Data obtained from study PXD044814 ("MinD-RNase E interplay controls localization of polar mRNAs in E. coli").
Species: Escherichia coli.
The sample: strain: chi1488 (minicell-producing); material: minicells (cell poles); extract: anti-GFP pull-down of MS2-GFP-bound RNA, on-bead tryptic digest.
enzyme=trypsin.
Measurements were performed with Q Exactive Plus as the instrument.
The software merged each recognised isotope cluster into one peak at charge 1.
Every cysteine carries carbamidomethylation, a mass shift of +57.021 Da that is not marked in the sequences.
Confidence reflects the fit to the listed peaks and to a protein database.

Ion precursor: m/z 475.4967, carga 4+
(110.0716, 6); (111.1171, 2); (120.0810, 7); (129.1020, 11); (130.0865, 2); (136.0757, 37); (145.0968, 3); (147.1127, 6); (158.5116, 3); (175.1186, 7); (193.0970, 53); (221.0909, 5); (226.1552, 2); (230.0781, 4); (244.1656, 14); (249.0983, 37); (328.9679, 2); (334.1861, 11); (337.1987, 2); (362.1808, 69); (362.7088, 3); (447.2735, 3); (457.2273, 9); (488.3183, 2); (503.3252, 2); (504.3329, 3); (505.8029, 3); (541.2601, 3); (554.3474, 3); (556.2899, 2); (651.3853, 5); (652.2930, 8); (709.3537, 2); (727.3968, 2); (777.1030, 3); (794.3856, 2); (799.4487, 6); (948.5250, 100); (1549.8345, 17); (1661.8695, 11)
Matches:
  GYEPAEKDPITFHAVPK (confidence 90%)
Modifications: none
Chemical formula: C88H131N21O26
Calculated monoisotopic mass: 1897.9574 Da
Intensity explained: 36%
Protein's organism: Escherichia coli
Fragment ions: 110.0716 is H immonium; 120.0810 is F immonium; 129.1020 is y1-H2O; 130.0865 is y1-NH3; 136.0757 is Y immonium; 147.1127 is y1; 193.0970 is a2; 221.0909 is b2; 226.1552 is y2-H2O; 244.1656 is y2; 337.1987 is y9+++; 541.2601 is int(PAEKD); 799.4487 is y7; 1549.8345 is y14